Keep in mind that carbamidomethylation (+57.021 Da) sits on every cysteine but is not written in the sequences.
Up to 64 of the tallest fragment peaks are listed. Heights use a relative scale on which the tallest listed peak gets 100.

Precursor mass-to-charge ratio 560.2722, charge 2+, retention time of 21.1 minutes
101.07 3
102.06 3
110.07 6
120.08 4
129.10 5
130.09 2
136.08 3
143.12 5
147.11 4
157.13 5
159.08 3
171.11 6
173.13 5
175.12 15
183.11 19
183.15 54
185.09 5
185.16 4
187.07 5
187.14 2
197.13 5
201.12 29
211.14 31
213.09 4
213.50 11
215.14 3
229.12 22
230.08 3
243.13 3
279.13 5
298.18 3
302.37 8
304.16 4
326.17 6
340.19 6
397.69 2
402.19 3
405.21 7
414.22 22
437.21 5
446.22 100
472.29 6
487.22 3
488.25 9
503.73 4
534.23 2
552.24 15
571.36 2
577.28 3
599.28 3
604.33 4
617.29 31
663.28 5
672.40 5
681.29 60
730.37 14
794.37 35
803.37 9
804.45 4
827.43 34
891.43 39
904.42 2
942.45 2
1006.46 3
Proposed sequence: LDPLEM[Oxidation]TER
Chance of being right: 0.99
Modified residues: oxidation on M6 | Theoretical neutral mass: 1118.5278 Da | Precursor error: +1.8 ppm | Measured neutral mass: 1118.530 Da | Residues the ladder does not order: none
Fragment annotation: 102.06 -> immonium E, 175.12 -> y1, 183.15 -> int(PL-CO), 185.09 -> int(DP-CO), 201.12 -> a2, 211.14 -> int(PL), 213.09 -> int(DP), 215.14 -> int(LE-CO), 229.12 -> b2, 243.13 -> int(LE), 298.18 -> a3, 304.16 -> y2, 326.17 -> b3, 340.19 -> int(PLE), 397.69 -> y6²⁺, 405.21 -> y3, 414.22 -> y7-CH4SO²⁺, 437.21 -> y7-H2O²⁺, 446.22 -> y7²⁺, 487.22 -> int(PLEM[Oxidation]), 488.25 -> y4-CH4SO, 503.73 -> y8²⁺, 534.23 -> y4-H2O, 552.24 -> y4, 617.29 -> y5-CH4SO, 663.28 -> y5-H2O, 681.29 -> y5, 730.37 -> y6-CH4SO, 794.37 -> y6, 827.43 -> y7-CH4SO, 891.43 -> y7, 942.45 -> y8-CH4SO, 1006.46 -> y8

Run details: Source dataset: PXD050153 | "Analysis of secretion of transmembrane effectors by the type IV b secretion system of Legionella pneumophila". The sample analysed here came from Legionella pneumophila. Enzymatic digestion was performed using trypsin. Instrument used: Q Exactive. Fragmentation used: HCD.